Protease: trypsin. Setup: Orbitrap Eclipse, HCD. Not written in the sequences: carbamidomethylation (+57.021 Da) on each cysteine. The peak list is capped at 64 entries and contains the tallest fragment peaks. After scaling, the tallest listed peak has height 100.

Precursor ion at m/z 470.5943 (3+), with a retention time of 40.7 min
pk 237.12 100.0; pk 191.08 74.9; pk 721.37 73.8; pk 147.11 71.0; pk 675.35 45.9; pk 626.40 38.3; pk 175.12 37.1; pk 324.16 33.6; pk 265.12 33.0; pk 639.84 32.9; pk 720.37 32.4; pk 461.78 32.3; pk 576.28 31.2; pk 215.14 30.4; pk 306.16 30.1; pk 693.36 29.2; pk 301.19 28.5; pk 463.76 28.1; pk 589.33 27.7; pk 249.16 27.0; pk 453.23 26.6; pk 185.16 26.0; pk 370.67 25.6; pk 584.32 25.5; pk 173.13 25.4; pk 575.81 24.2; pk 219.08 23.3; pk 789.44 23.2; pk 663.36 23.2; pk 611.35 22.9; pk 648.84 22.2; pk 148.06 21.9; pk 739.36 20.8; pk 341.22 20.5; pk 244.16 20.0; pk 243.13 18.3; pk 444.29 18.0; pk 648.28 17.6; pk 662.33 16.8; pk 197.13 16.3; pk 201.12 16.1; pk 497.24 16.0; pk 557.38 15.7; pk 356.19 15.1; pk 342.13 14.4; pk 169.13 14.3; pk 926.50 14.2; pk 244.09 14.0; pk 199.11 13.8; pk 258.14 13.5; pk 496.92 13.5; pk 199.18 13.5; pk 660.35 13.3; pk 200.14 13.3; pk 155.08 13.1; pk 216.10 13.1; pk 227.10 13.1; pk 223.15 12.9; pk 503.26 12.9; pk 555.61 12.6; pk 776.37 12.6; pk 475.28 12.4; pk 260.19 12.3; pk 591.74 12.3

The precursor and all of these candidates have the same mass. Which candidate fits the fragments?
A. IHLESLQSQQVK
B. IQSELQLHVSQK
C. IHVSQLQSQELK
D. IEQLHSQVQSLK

The answer is D.

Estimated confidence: 99%
What each peak is:
- 147.11: y1
- 639.84: y11-H2O++
- 215.14: a2
- 463.76: y8++
- 584.32: y10++
- 575.81: y10-NH3++
- 789.44: y7
- 648.84: y11++
- 243.13: b2
- 926.50: y8
- 475.28: y4
- 260.19: y2